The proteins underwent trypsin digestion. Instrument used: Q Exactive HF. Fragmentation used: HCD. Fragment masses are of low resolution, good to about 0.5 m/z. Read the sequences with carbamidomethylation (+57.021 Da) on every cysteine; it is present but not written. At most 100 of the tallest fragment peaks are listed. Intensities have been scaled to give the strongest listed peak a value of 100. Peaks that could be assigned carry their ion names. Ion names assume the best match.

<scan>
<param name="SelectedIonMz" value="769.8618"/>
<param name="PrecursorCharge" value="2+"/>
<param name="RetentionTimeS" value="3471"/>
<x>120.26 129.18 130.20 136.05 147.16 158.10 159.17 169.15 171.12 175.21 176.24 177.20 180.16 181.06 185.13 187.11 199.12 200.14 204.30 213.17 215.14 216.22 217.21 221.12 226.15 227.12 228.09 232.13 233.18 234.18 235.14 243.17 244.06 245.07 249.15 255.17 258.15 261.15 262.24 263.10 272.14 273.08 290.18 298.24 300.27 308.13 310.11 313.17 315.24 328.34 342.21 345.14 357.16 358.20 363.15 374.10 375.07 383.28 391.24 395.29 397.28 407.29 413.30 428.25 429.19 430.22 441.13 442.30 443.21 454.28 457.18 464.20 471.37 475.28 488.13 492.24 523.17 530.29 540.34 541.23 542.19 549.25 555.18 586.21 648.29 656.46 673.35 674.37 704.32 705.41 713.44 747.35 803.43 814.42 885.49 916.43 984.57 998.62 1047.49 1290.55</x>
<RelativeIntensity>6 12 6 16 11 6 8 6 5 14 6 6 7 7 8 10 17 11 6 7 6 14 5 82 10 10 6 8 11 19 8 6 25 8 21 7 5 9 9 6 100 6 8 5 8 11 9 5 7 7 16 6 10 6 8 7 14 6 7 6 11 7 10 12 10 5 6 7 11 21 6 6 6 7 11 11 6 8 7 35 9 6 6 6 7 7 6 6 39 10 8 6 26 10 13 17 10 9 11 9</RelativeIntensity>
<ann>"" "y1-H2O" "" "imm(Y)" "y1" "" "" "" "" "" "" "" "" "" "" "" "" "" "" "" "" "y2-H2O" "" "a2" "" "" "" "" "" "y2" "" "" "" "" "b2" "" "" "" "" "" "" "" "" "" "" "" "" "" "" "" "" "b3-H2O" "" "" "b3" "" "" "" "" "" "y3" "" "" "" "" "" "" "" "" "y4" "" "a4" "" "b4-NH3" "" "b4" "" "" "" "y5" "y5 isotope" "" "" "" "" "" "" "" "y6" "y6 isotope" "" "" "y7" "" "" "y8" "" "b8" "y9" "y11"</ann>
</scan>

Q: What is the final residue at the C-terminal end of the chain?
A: Lysine, K.

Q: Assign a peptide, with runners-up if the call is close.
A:
#1 TFNEMLVYSGYSK | 0.99